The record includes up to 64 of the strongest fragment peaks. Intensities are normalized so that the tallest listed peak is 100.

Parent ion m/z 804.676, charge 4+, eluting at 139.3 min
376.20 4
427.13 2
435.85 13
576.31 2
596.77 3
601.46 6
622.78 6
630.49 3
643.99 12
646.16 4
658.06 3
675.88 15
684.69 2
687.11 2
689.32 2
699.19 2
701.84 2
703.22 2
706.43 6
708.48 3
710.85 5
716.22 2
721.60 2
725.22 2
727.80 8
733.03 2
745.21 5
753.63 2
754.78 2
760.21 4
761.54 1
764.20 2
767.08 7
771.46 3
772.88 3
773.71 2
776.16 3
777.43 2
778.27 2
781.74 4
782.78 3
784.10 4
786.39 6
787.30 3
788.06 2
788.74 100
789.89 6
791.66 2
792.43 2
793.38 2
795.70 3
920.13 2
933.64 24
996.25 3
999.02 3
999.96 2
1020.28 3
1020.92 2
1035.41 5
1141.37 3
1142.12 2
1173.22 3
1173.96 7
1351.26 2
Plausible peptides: {"[TMT6plex]-TTYLVLDEADRMLDM[Oxidation]GFEPQIRK[TMT6plex]": "highly likely, 90%", "[TMT6plex]-TTYLVLDEADRM[Oxidation]LDMGFEPQIRK[TMT6plex]": "less likely, 5%"}
Modifications: a TMT 6/10/11-plex tag on the N-terminus, oxidation on M15 and a TMT 6/10/11-plex tag on K23
Molecular formula: C136[13C]8H233N33[15N]2O43S2
Calculated monoisotopic mass: 3214.6772 Da
Share of listed intensity explained: 17%
Protein: Probable ATP-dependent RNA helicase DDX5 (Ddx5, Q61656)
Residues: 242-264
Precursor neutral mass: 3214.675 Da
Residues whose order the peaks leave open: T1-L4, V5-E18, P19-R22
What each peak is (top candidate):
ion	m/z
y1+	376.20
y5++	435.85
b4+	708.48
y9++ or b10++	675.88
b14++ or y13++	933.64

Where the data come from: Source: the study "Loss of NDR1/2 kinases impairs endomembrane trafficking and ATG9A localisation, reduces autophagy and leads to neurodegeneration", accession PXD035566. Derived from Mus musculus. Cleaved with trypsin. Precursors were fragmented using CID; instrument: Orbitrap Eclipse. Low-resolution MS/MS; allow 0.5 m/z on fragment masses.